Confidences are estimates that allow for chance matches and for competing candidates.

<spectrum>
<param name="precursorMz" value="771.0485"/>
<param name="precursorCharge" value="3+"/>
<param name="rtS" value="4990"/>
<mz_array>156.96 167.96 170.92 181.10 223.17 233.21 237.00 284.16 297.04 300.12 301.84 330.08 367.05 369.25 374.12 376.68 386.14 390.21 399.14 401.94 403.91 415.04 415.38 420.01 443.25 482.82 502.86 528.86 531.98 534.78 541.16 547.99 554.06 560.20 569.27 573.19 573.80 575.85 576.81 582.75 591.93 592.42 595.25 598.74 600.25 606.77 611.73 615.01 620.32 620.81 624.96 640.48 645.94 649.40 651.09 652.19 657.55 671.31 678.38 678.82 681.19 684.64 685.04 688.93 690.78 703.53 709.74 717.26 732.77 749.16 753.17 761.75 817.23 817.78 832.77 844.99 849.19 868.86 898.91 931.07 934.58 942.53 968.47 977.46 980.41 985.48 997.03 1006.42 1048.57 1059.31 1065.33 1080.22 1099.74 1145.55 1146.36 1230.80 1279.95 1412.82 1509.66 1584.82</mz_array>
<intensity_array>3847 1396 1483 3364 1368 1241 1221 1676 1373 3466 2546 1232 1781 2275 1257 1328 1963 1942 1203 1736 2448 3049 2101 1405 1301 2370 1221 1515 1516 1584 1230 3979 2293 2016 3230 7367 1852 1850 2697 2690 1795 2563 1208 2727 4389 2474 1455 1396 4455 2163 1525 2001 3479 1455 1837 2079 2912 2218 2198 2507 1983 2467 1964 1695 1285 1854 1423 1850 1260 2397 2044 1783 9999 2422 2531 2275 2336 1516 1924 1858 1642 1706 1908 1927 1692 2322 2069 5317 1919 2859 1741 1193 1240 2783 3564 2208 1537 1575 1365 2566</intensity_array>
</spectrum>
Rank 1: LADSGAYTDGNTPAQYAAQIKR (99%)
Elemental formula: C99H155N29O35
Calculated mass: 2310.1240 Da
Intensity explained: 23%
Bond coverage: 10 of 21
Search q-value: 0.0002
Assigned peaks:
ion	m/z
y15++	817.23
y10++	573.19
y19++	1006.42
a2 or y1-H2O	156.96
b3	300.12
y10	1145.55
b4-H2O	369.25
b7	678.38
y12++	681.19
y8	977.46
y16++	898.91
y9	1048.57
b11	1065.33
y17++	934.58
y13++ or y20+++	709.74
y21++	1099.74

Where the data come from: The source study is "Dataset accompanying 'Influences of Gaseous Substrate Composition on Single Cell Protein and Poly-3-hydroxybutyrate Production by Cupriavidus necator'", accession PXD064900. The analysed material came from Cupriavidus necator H16. Cell lysis and trypsin digestion by pressure cycling; nanoLC 240 min on Ultimate 3000 with Orbitrap Fusion Lumos, data-dependent OT-IT acquisition; label-free quantification in Proteome Discoverer. The sample: strain: H16 (ATCC 17699); material: cell pellet; medium: defined minimal medium DSM 55 modified. The digest was prepared with trypsin. Instrument = Orbitrap Fusion Lumos. The fragment scans are low resolution (about ±0.5 m/z).